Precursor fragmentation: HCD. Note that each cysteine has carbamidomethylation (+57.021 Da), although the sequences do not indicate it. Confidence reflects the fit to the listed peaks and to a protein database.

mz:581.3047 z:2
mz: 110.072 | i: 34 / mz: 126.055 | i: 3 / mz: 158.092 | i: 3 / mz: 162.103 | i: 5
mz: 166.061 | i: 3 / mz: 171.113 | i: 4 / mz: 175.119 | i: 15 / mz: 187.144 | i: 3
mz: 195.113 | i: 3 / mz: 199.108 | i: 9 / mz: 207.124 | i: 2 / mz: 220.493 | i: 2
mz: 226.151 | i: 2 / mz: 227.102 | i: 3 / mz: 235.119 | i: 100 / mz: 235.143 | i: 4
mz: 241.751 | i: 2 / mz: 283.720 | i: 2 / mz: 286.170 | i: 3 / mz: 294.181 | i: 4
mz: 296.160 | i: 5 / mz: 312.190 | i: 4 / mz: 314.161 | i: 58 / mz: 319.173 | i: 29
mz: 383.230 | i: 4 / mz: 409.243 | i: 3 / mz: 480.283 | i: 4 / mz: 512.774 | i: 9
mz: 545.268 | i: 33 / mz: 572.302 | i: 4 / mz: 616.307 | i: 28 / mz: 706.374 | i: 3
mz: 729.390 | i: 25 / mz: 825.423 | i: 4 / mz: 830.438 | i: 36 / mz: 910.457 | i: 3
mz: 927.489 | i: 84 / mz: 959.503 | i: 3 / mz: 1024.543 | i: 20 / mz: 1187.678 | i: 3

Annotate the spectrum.
mz,ion
175.12,y1
319.17,y3
545.27,y5
616.31,y6
729.39,y7
830.44,y8
927.49,y9
1024.54,y10
512.77,y10(2+)
235.12,b2
158.09,y1-NH3
910.46,y9-NH3
314.16,b3-H2O
825.42,b8-H2O
207.12,a2
572.30,precursor-H2O(2+)
171.11,internal PT-CO
195.11,internal PP
199.11,internal PT
227.10,internal PE
294.18,internal PTI-H2O
296.16,internal PPT
312.19,internal PTI
383.23,internal PTIA
409.24,internal PPTI
480.28,internal PPTIA
110.07,H immonium

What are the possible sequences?
HPPTIAPEGSR [0.99]

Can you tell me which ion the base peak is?
That's b2 at m/z 235.119, in other words the first 2 residues (HP), charge 1+.